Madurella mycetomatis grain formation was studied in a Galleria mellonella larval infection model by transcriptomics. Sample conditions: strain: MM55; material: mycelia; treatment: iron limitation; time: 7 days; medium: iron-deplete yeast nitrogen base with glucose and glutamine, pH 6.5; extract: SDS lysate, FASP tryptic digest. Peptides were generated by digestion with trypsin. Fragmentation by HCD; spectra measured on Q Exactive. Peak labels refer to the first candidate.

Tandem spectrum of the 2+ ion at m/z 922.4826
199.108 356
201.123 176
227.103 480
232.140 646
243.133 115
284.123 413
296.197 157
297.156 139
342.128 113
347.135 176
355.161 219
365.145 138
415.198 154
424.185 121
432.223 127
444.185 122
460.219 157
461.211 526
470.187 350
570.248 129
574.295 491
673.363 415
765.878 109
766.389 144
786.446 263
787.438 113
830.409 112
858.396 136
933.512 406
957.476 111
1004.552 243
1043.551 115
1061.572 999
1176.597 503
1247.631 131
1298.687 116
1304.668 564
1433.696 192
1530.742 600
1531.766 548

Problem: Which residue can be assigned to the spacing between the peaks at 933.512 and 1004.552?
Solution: Between the peaks lies a gap of 71.040, matching alanine (A), for which the residue mass is 71.037.

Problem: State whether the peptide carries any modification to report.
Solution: None.

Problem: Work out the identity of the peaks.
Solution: 1061.572 y11 | 232.140 y2 | 1530.742 y16 | 1304.668 y14 | 461.211 y5 | 1176.597 y12 | 574.295 y6 | 227.103 PE internal | 673.363 y7 | 284.123 PEG internal | 933.512 y9 | 199.108 PE-CO internal | 470.187 PEGAD internal | 786.446 y8 | 1004.552 y10 | 355.161 PEGA internal | 1433.696 y15 | 201.123 b2 | 296.197 b3-H2O | 1247.631 y13 | 444.185 y5-NH3 | 1043.551 y11-H2O | 765.878 y16++

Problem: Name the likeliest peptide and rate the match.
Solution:
1. LSIPEGADGAFLVIGGDGR	almost certain

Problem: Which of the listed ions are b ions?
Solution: b2.